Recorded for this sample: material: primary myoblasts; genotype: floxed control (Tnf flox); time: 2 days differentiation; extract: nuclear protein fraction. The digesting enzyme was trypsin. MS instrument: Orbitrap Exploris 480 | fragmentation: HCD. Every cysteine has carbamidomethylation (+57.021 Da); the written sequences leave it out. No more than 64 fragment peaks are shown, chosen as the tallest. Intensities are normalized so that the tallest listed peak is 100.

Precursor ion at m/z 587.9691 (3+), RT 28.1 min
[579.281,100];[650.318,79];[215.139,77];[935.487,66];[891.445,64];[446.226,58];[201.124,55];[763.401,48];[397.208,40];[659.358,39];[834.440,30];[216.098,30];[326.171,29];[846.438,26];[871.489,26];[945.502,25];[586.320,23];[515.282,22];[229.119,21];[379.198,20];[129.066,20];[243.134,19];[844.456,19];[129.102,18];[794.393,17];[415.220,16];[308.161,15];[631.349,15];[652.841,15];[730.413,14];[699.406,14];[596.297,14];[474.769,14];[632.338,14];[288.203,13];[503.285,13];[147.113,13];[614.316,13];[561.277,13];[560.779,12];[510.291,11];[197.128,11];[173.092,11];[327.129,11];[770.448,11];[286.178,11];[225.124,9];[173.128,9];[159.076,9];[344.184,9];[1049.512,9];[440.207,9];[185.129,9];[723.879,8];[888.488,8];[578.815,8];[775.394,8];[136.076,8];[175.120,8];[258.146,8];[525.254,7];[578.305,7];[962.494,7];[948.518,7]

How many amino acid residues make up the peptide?
Length: 17 residues.

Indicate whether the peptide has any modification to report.
No, there is none to report.

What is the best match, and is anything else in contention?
{"GAESILAASAPPQHQER": 0.99}

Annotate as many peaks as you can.
175.12 is y_1; 794.39 is y_6; 891.45 is y_7; 446.23 is y_7(2+); 1049.51 is y_9; 525.25 is y_9(2+); 560.78 is y_10(2+); 596.30 is y_11(2+); 652.84 is y_12(2+); 129.07 is b_2; 327.13 is b_4-H2O; 561.28 is y_10(2+) isotope